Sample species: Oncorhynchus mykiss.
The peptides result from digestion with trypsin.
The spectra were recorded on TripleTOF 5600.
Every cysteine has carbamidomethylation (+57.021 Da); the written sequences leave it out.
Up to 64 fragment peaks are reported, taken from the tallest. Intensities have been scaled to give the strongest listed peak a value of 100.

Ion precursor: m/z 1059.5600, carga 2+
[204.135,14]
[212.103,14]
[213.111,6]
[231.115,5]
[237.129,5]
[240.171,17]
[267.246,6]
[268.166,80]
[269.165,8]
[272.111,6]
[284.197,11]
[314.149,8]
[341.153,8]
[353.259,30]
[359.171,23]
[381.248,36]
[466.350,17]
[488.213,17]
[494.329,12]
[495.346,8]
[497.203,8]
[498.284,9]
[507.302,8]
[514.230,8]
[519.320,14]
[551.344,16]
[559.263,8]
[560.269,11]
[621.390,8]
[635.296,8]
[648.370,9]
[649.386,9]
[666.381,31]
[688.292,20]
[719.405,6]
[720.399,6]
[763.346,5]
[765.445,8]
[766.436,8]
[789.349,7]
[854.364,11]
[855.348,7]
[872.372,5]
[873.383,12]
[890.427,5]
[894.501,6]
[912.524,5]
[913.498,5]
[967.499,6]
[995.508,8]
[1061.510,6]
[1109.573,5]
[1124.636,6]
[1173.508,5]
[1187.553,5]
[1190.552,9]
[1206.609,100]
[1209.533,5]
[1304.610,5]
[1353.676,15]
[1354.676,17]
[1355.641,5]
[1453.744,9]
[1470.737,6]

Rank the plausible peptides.
#1 PGILLGDVFPNFEAETTIGK: almost certain, 99%

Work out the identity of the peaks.
204.14: y2; 212.10: internal-PN; 240.17: a3; 268.17: b3; 284.20: internal-GIL; 359.17: internal-FPN; 381.25: b4; 488.21: internal-PNFE; 494.33: b5; 519.32: y5; 648.37: b7-H2O; 666.38: b7; 688.29: internal-PNFEAE; 719.41: y7; 765.45: b8; 894.50: b9-H2O; 912.52: b9; 995.51: y9; 1206.61: y11; 1353.68: y12; 1354.68: y12 iso1; 1453.74: b14-NH3; 1470.74: b14

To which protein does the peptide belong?
Peroxiredoxin-6 (A0A8C7TCU7), residues 13 to 32 (other genes whose proteins hold it: 4).

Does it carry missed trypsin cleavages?
No missed cleavages.

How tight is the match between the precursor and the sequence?
Referenced to the computed m/z of 1059.5595, the error is +0.5 ppm.

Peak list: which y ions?
y2, y5, y7, y9, y11 and y12.